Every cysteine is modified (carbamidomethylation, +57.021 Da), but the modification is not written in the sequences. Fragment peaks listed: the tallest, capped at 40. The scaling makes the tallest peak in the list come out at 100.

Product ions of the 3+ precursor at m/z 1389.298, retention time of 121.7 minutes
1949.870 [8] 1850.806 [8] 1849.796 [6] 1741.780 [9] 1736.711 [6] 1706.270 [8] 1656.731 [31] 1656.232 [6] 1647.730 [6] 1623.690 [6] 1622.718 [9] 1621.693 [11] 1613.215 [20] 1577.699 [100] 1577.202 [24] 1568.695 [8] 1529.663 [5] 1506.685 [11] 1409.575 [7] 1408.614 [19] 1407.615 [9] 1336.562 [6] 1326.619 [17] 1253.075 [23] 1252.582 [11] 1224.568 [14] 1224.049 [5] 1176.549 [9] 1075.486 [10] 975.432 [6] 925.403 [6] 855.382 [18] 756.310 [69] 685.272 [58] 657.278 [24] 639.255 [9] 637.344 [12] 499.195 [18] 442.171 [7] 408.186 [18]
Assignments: 637.344 -> y4 | 1075.486 -> y8 | 1176.549 -> y9 +T | 1336.562 -> y10 +C | 1407.615 -> y11 +A | 1506.685 -> y12 +V | 1621.693 -> y13 +D | 1736.711 -> y14 +D | 1849.796 -> y15 +L | 925.403 -> y15 2+ | 1224.049 -> y22 2+ | 1252.582 -> y23 2+ +G | 1577.202 -> y29 2+ | 1656.232 -> y31 2+ +SA | 442.171 -> b4 | 499.195 -> b5 +G | 685.272 -> b6 +W | 756.310 -> b7 +A | 855.382 -> b8 +V | 1568.695 -> y29-NH3 2+ | 1647.730 -> y31-NH3 2+ | 657.278 -> a6 | 1253.075 -> y23 2+ 13C | 1850.806 -> y15 13C
Best candidate: (-17.03)-QLGCGWAVSAPGNAYFGPGSGSIVLDDVACTGHEDYLWR (strong)
PTMs: cyclisation to pyroglutamate on the N-terminus | Formula: C185H265N49O58S2 | Theoretical neutral mass: 4164.8735 Da | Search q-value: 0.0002 | From protein: Scavenger receptor cysteine-rich domain-containing protein DMBT1 (Dmbt1, Q60997) | Position in protein: 364-402 | Observed mass: 4164.872 Da

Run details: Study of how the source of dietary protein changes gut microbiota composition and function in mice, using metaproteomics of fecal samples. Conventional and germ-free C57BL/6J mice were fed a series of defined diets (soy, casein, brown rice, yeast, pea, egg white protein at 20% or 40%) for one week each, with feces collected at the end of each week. Sample details: strain: C57BL/6J; material: feces; treatment: 20% casein protein diet. The enzyme used for digestion was trypsin. Fragmentation by HCD; spectra measured on Q Exactive HF.